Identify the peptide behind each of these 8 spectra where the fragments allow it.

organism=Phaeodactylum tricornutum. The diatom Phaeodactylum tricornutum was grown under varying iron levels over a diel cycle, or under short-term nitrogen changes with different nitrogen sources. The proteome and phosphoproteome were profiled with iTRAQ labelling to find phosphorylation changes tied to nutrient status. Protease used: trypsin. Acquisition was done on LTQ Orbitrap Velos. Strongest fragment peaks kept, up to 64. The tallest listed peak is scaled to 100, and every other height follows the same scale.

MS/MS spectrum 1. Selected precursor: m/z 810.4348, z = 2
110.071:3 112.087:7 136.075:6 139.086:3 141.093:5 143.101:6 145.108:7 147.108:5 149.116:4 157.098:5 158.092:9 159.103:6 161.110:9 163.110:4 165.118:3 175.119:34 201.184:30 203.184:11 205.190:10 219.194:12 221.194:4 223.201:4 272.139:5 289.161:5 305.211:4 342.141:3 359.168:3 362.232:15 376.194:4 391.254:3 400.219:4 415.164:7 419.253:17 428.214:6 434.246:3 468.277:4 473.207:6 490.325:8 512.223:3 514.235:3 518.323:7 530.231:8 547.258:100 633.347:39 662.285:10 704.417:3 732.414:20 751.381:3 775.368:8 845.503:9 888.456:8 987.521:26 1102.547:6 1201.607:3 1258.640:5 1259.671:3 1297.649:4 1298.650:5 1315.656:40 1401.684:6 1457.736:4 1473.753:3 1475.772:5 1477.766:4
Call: [+304.2054]-GGVDVILN[+0.9840]GNSNR
Confidence: 0.99
PTMs: an iTRAQ 8-plex tag on the N-terminus and deamidation on N8 | Theoretical neutral mass: 1618.8582 Da | Explained intensity: 60% | Bond coverage: 11 of 12 | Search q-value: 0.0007 | Species: Phaeodactylum tricornutum
Annotation:
110.071 3 n/a
112.087 7 imm(R-17)
136.075 6 n/a
139.086 3 n/a
141.093 5 n/a
143.101 6 n/a
145.108 7 n/a
147.108 5 n/a
149.116 4 n/a
157.098 5 int(GV)
158.092 9 y1-17
159.103 6 n/a
161.110 9 n/a
163.110 4 n/a
165.118 3 n/a
175.119 34 y1
201.184 30 n/a
203.184 11 n/a
205.190 10 n/a
219.194 12 n/a
221.194 4 n/a
223.201 4 n/a
272.139 5 y2-17
289.161 5 y2
305.211 4 tag ion
342.141 3 n/a
359.168 3 y3-17
362.232 15 b1
376.194 4 y3
391.254 3 n/a
400.219 4 n/a
415.164 7 n/a
419.253 17 b2
428.214 6 n/a
434.246 3 n/a
468.277 4 n/a
473.207 6 y4-17
490.325 8 a3
512.223 3 n/a
514.235 3 n/a
518.323 7 b3
530.231 8 y5-17
547.258 100 y5
633.347 39 b4
662.285 10 y6
704.417 3 n/a
732.414 20 b5
751.381 3 n/a
775.368 8 y7
845.503 9 b6
888.456 8 y8
987.521 26 y9
1102.547 6 y10
1201.607 3 y11
1258.640 5 y12
1259.671 3 n/a
1297.649 4 n/a
1298.650 5 n/a
1315.656 40 n/a
1401.684 6 n/a
1457.736 4 n/a
1473.753 3 n/a
1475.772 5 n/a
1477.766 4 n/a

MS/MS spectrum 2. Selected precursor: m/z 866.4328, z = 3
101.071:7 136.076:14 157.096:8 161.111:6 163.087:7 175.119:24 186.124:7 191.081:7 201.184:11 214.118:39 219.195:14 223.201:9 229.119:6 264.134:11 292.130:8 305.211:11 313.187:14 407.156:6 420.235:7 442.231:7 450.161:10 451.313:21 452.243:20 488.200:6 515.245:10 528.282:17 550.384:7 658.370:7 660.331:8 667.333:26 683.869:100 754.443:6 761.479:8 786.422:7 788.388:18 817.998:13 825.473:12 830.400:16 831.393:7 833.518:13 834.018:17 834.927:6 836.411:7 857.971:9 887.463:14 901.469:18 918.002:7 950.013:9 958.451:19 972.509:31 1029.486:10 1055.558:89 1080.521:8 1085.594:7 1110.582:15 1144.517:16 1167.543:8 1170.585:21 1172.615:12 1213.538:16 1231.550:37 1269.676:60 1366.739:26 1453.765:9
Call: [+304.2054]-M[+15.9949]SQYQADSPPSLALQQQ[+0.9840]IDR
Confidence: 0.55
Also possible: [+304.2054]-M[+15.9949]SQYQADSPPSLALQQ[+0.9840]QIDR (0.40)
Annotation (best match):
101.071 7 imm(Q)
136.076 14 imm(Y)
157.096 8 n/a
161.111 6 n/a
163.087 7 n/a
175.119 24 y1
186.124 7 n/a
191.081 7 n/a
201.184 11 n/a
214.118 39 n/a
219.195 14 n/a
223.201 9 n/a
229.119 6 int(ID)
264.134 11 int(QY-28)
292.130 8 int(QY)
305.211 11 tag ion
313.187 14 int(ALQ)
407.156 6 n/a
420.235 7 n/a
442.231 7 y7-18^2+
450.161 10 n/a
451.313 21 n/a
452.243 20 b1
488.200 6 n/a
515.245 10 y4-17
528.282 17 n/a
550.384 7 n/a
658.370 7 n/a
660.331 8 y5
667.333 26 b3
683.869 100 y12^2+
754.443 6 n/a
761.479 8 n/a
786.422 7 n/a
788.388 18 y6
817.998 13 n/a
825.473 12 n/a
830.400 16 b4
831.393 7 n/a
833.518 13 n/a
834.018 17 n/a
834.927 6 n/a
836.411 7 n/a
857.971 9 n/a
887.463 14 n/a
901.469 18 y7
918.002 7 n/a
950.013 9 n/a
958.451 19 b5
972.509 31 y8
1029.486 10 b6
1055.558 89 n/a
1080.521 8 b7-64
1085.594 7 y9
1110.582 15 n/a
1144.517 16 b7
1167.543 8 n/a
1170.585 21 n/a
1172.615 12 y10
1213.538 16 b8-18
1231.550 37 b8
1269.676 60 y11
1366.739 26 y12
1453.765 9 y13

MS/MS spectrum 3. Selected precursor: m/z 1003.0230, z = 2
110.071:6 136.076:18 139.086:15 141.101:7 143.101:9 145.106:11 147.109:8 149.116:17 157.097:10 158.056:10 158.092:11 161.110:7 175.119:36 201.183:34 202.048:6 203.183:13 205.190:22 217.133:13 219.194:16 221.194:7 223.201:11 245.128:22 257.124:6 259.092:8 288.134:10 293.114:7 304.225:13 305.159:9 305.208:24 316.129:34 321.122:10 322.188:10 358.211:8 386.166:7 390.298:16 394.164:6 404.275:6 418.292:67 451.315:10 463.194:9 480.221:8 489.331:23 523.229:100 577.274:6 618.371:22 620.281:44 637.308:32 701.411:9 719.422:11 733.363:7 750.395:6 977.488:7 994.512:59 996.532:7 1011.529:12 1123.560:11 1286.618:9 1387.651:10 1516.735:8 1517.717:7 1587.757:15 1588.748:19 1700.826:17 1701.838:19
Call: [+304.2054]-LAETYEPFLPW[+31.9898]FR
Confidence: 0.90
PTMs: an iTRAQ 8-plex tag on the N-terminus and dioxidation on W11 | Theoretical neutral mass: 2004.0300 Da | Explained intensity: 65% | Bond coverage: 10 of 12 | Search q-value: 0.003 | Species: Phaeodactylum tricornutum
Annotation:
110.071 6 n/a
136.076 18 imm(Y)
139.086 15 n/a
141.101 7 n/a
143.101 9 n/a
145.106 11 n/a
147.109 8 n/a
149.116 17 n/a
157.097 10 n/a
158.056 10 n/a
158.092 11 y1-17
161.110 7 n/a
175.119 36 y1
201.183 34 n/a
202.048 6 n/a
203.183 13 n/a
205.190 22 n/a
217.133 13 int(PF-28)
219.194 16 n/a
221.194 7 n/a
223.201 11 n/a
245.128 22 int(PF)
257.124 6 n/a
259.092 8 n/a
288.134 10 int(PW[+31.9898]-28)
293.114 7 int(YE)
304.225 13 n/a
305.159 9 y2-17
305.208 24 n/a
316.129 34 int(PW[+31.9898])
321.122 10 n/a
322.188 10 y2
358.211 8 int(PFL)
386.166 7 n/a
390.298 16 a1
394.164 6 n/a
404.275 6 n/a
418.292 67 b1
451.315 10 n/a
463.194 9 int(PW[+31.9898]F)
480.221 8 n/a
489.331 23 b2
523.229 100 y3-17
577.274 6 n/a
618.371 22 b3
620.281 44 y4-17
637.308 32 y4
701.411 9 b4-18
719.422 11 b4
733.363 7 y5-17
750.395 6 y5
977.488 7 y7-17
994.512 59 y7
996.532 7 n/a
1011.529 12 b6
1123.560 11 y8
1286.618 9 y9
1387.651 10 y10
1516.735 8 y11
1517.717 7 n/a
1587.757 15 y12
1588.748 19 y12 isotope
1700.826 17 n/a
1701.838 19 n/a

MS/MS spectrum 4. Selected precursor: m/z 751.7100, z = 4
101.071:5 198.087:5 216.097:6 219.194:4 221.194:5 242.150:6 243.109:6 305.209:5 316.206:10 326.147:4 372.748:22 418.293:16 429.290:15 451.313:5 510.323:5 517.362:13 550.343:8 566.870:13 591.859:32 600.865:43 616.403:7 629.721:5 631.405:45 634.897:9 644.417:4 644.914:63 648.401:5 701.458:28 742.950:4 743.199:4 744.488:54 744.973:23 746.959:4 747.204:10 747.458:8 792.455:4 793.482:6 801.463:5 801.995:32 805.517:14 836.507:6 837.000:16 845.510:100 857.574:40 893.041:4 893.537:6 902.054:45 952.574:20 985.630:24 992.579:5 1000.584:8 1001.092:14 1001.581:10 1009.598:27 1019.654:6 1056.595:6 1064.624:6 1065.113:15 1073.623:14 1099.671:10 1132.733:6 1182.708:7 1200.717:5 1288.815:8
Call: [+304.2054]-IVNILQNTLSNSIGVITLPTRK[+304.2054] as its M+1 isotope
Confidence: 0.99
PTMs: an iTRAQ 8-plex tag on the N-terminus and an iTRAQ 8-plex tag on K22 | Theoretical neutral mass: 3001.8113 Da | Explained intensity: 79% | Bond coverage: 18 of 21 | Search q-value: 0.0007 | Species: Phaeodactylum tricornutum
Annotation:
101.071 5 imm(Q)
198.087 5 int(NT-18)
216.097 6 int(NT)
219.194 4 n/a
221.194 5 n/a
242.150 6 int(LQ)
243.109 6 int(QN)
305.209 5 tag ion
316.206 10 n/a
326.147 4 n/a
372.748 22 n/a
418.293 16 b1
429.290 15 n/a
451.313 5 y1
510.323 5 y6^2+
517.362 13 b2
550.343 8 n/a
566.870 13 y7^2+
591.859 32 n/a
600.865 43 n/a
616.403 7 y8^2+
629.721 5 n/a
631.405 45 b3
634.897 9 n/a
644.417 4 n/a
644.914 63 y9^2+
648.401 5 n/a
701.458 28 y10^2+
742.950 4 n/a
743.199 4 n/a
744.488 54 b4
744.973 23 y11^2+
746.959 4 p-18^4+
747.204 10 p-17^4+
747.458 8 p-17^4+ isotope
792.455 4 n/a
793.482 6 y12-17^2+
801.463 5 n/a
801.995 32 y12^2+
805.517 14 y4
836.507 6 y13-18^2+
837.000 16 y13-17^2+
845.510 100 y13^2+
857.574 40 b5
893.041 4 y14-18^2+
893.537 6 y14-17^2+
902.054 45 y14^2+
952.574 20 y15^2+
985.630 24 b6
992.579 5 n/a
1000.584 8 y16-18^2+
1001.092 14 y16-17^2+
1001.581 10 n/a
1009.598 27 y16^2+
1019.654 6 y6
1056.595 6 n/a
1064.624 6 y17-18^2+
1065.113 15 y17-17^2+
1073.623 14 y17^2+
1099.671 10 b7
1132.733 6 y7
1182.708 7 b8-18
1200.717 5 b8
1288.815 8 y9

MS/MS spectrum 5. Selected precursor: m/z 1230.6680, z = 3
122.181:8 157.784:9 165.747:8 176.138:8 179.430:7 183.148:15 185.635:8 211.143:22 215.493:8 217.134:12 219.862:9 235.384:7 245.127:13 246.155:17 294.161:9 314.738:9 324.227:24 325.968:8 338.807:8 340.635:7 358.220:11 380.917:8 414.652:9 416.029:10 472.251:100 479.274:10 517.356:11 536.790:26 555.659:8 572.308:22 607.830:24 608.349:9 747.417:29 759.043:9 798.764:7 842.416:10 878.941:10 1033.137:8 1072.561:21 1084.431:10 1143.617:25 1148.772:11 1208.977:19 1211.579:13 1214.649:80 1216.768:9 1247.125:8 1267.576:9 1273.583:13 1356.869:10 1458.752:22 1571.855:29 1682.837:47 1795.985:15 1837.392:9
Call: [+304.2054]-LVDN[+0.9840]PLDAAPFLPLLLPALQTNAESIADPEAR
Confidence: 0.85
PTMs: an iTRAQ 8-plex tag on the N-terminus and deamidation on N4 | Theoretical neutral mass: 3688.9870 Da | Explained intensity: 52% | Bond coverage: 10 of 31 | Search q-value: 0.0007 | Species: Phaeodactylum tricornutum
Annotation:
122.181 8 n/a
157.784 9 n/a
165.747 8 n/a
176.138 8 n/a
179.430 7 n/a
183.148 15 int(PL-28)
185.635 8 n/a
211.143 22 int(PL)
215.493 8 n/a
217.134 12 int(PF-28)
219.862 9 n/a
235.384 7 n/a
245.127 13 int(PF)
246.155 17 y2
294.161 9 n/a
314.738 9 n/a
324.227 24 int(LPL)
325.968 8 n/a
338.807 8 n/a
340.635 7 n/a
358.220 11 n/a
380.917 8 n/a
414.652 9 n/a
416.029 10 n/a
472.251 100 y4
479.274 10 n/a
517.356 11 b2
536.790 26 n/a
555.659 8 n/a
572.308 22 n/a
607.830 24 n/a
608.349 9 n/a
747.417 29 b4
759.043 9 n/a
798.764 7 n/a
842.416 10 n/a
878.941 10 n/a
1033.137 8 n/a
1072.561 21 n/a
1084.431 10 n/a
1143.617 25 b8
1148.772 11 n/a
1208.977 19 n/a
1211.579 13 n/a
1214.649 80 b9
1216.768 9 n/a
1247.125 8 n/a
1267.576 9 n/a
1273.583 13 y12
1356.869 10 n/a
1458.752 22 b11
1571.855 29 b12
1682.837 47 y16
1795.985 15 n/a
1837.392 9 n/a

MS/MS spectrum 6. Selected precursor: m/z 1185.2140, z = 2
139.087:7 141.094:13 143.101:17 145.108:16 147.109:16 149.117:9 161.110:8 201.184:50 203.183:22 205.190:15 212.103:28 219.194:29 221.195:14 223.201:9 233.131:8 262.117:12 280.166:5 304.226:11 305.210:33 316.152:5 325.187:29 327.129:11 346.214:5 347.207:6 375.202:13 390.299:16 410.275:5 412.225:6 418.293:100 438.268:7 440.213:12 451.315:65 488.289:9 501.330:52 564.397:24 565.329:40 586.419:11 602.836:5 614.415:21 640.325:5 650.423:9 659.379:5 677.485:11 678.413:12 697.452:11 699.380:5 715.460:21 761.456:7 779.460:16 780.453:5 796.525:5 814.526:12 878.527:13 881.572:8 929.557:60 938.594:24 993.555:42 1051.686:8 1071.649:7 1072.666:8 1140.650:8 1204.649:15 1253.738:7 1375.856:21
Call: [+304.2054]-LM[+15.9949]ITVDPNLIGGFLIK[+304.2054] as its M+1 isotope
Confidence: 0.99
PTMs: an iTRAQ 8-plex tag on the N-terminus, oxidation on M2 and an iTRAQ 8-plex tag on K16 | Theoretical neutral mass: 2367.4061 Da | Explained intensity: 66% | Bond coverage: 13 of 15 | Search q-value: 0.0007 | Species: Phaeodactylum tricornutum
Annotation:
139.087 7 n/a
141.094 13 n/a
143.101 17 n/a
145.108 16 n/a
147.109 16 n/a
149.117 9 n/a
161.110 8 n/a
201.184 50 n/a
203.183 22 n/a
205.190 15 n/a
212.103 28 n/a
219.194 29 n/a
221.195 14 n/a
223.201 9 n/a
233.131 8 n/a
262.117 12 int(GGF)
280.166 5 n/a
304.226 11 n/a
305.210 33 tag ion
316.152 5 n/a
325.187 29 int(PNL)
327.129 11 int(DPN)
346.214 5 n/a
347.207 6 n/a
375.202 13 int(IGGF)
390.299 16 a1
410.275 5 n/a
412.225 6 n/a
418.293 100 b1
438.268 7 int(PNLI)
440.213 12 int(DPNL)
451.315 65 y1
488.289 9 n/a
501.330 52 b2-64
564.397 24 y2
565.329 40 b2
586.419 11 n/a
602.836 5 n/a
614.415 21 b3-64
640.325 5 n/a
650.423 9 a3
659.379 5 n/a
677.485 11 y3
678.413 12 b3
697.452 11 n/a
699.380 5 n/a
715.460 21 b4-64
761.456 7 b4-18
779.460 16 b4
780.453 5 n/a
796.525 5 n/a
814.526 12 b5-64
878.527 13 b5
881.572 8 y5
929.557 60 b6-64
938.594 24 y6
993.555 42 b6
1051.686 8 y7
1071.649 7 n/a
1072.666 8 n/a
1140.650 8 b8-64
1204.649 15 b8
1253.738 7 b9-64
1375.856 21 y10

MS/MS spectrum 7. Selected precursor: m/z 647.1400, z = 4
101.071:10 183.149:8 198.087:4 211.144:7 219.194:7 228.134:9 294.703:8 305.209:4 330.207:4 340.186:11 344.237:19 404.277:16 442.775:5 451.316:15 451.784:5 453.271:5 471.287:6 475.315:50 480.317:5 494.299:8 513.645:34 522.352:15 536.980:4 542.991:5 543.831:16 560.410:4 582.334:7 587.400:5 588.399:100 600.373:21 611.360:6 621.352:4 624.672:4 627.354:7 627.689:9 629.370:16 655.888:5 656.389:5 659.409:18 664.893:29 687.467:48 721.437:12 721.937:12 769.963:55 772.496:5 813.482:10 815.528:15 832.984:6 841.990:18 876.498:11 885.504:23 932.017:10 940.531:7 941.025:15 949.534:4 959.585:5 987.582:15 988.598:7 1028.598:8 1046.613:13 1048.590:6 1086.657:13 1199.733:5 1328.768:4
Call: [+304.2054]-VALVQSGSPLEIVTNLHAK[+304.2054] as its M+1 isotope
Confidence: 0.99
PTMs: an iTRAQ 8-plex tag on the N-terminus and an iTRAQ 8-plex tag on K19 | Theoretical neutral mass: 2583.5209 Da | Explained intensity: 83% | Bond coverage: 17 of 18 | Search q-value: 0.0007 | Species: Phaeodactylum tricornutum
Annotation:
101.071 10 imm(Q)
183.149 8 int(PL-28)
198.087 4 n/a
211.144 7 int(PL)
219.194 7 n/a
228.134 9 int(VQ)
294.703 8 n/a
305.209 4 tag ion
330.207 4 y3^2+
340.186 11 int(PLE)
344.237 19 n/a
404.277 16 b1
442.775 5 n/a
451.316 15 y1
451.784 5 n/a
453.271 5 int(PLEI)
471.287 6 n/a
475.315 50 b2
480.317 5 n/a
494.299 8 y6^2+
513.645 34 y11^3+
522.352 15 y2
536.980 4 n/a
542.991 5 n/a
543.831 16 y7^2+
560.410 4 a3
582.334 7 n/a
587.400 5 n/a
588.399 100 b3
600.373 21 y8^2+
611.360 6 n/a
621.352 4 n/a
624.672 4 n/a
627.354 7 n/a
627.689 9 n/a
629.370 16 n/a
655.888 5 y9-18^2+
656.389 5 y9-17^2+
659.409 18 y3
664.893 29 y9^2+
687.467 48 b4
721.437 12 y10^2+
721.937 12 y10^2+ isotope
769.963 55 y11^2+
772.496 5 y4
813.482 10 y12^2+
815.528 15 b5
832.984 6 y13-18^2+
841.990 18 y13^2+
876.498 11 y14-18^2+
885.504 23 y14^2+
932.017 10 n/a
940.531 7 y15-18^2+
941.025 15 y15-17^2+
949.534 4 y15^2+
959.585 5 b7
987.582 15 y6
988.598 7 n/a
1028.598 8 b8-18
1046.613 13 b8
1048.590 6 n/a
1086.657 13 y7
1199.733 5 y8
1328.768 4 y9

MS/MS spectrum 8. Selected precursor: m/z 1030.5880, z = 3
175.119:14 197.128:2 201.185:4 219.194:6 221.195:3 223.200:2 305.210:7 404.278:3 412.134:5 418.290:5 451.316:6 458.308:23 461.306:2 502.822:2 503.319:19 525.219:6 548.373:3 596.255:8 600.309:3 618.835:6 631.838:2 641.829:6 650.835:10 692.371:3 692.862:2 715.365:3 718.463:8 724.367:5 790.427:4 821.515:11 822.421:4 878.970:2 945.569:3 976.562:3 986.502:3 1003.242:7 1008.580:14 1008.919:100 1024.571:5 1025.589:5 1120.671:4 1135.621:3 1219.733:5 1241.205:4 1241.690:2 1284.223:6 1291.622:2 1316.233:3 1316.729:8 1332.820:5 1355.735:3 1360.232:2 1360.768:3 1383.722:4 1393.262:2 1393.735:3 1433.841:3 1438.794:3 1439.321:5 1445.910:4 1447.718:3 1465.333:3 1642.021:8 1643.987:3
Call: [+304.2054]-RM[+15.9949]PAFFETFPVILVDK[+304.2054]DGIIR as its M+1 isotope
Confidence: 0.95
PTMs: an iTRAQ 8-plex tag on the N-terminus, oxidation on M2 and an iTRAQ 8-plex tag on K16 | Theoretical neutral mass: 3087.7405 Da | Explained intensity: 63% | Bond coverage: 12 of 20 | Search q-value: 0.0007 | Species: Phaeodactylum tricornutum
Annotation:
175.119 14 y1
197.128 2 n/a
201.185 4 n/a
219.194 6 n/a
221.195 3 n/a
223.200 2 n/a
305.210 7 tag ion
404.278 3 n/a
412.134 5 n/a
418.290 5 n/a
451.316 6 n/a
458.308 23 y4
461.306 2 b1
502.822 2 n/a
503.319 19 y6^2+
525.219 6 n/a
548.373 3 n/a
596.255 8 n/a
600.309 3 b7^2+
618.835 6 n/a
631.838 2 n/a
641.829 6 b8-18^2+
650.835 10 b8^2+
692.371 3 n/a
692.862 2 n/a
715.365 3 b9-18^2+
718.463 8 n/a
724.367 5 b9^2+
790.427 4 n/a
821.515 11 y12^2+
822.421 4 b11^2+
878.970 2 b12^2+
945.569 3 y14^2+
976.562 3 n/a
986.502 3 n/a
1003.242 7 n/a
1008.580 14 n/a
1008.919 100 p-64^3+
1024.571 5 p-17^3+
1025.589 5 n/a
1120.671 4 y7
1135.621 3 b7-64
1219.733 5 y8
1241.205 4 y19^2+
1241.690 2 n/a
1284.223 6 n/a
1291.622 2 n/a
1316.233 3 b17^2+
1316.729 8 b17^2+ isotope
1332.820 5 y9
1355.735 3 n/a
1360.232 2 n/a
1360.768 3 n/a
1383.722 4 n/a
1393.262 2 n/a
1393.735 3 n/a
1433.841 3 n/a
1438.794 3 n/a
1439.321 5 n/a
1445.910 4 y10
1447.718 3 b9
1465.333 3 n/a
1642.021 8 y12
1643.987 3 n/a